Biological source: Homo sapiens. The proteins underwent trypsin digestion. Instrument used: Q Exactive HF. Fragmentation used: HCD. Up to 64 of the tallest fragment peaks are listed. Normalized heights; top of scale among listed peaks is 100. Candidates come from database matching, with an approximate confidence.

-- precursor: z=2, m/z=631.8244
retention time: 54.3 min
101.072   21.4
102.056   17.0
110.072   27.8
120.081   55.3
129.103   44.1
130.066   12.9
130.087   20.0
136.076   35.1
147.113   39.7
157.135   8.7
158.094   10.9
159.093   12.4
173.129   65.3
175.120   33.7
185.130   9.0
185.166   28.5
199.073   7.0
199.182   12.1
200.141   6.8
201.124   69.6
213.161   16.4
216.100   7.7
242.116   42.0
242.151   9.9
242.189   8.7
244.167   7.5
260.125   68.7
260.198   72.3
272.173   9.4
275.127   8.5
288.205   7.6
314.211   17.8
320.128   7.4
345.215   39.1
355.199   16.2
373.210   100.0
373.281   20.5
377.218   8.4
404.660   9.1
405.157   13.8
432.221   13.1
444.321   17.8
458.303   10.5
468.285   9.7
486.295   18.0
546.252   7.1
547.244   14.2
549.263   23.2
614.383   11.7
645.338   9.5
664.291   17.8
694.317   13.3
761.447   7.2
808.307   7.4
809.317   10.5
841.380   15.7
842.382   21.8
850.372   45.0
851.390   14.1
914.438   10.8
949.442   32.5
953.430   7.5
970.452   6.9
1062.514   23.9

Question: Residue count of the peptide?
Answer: It contains 11 residues.

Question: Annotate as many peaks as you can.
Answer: y1-NH3 158.094 | imm(W) 159.093 | a2 173.129 | y1 175.120 | b2 201.124 | b3 314.211 | y3 377.218 | y5 549.263 | y6 664.291 | y7 850.372 | y8 949.442 | y9 1062.514

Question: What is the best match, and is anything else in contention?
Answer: TVIVWDGDTTR
Certainty: firm, 99%

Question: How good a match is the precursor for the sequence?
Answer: Calculated m/z 631.8224 implies an error of +3.2 ppm.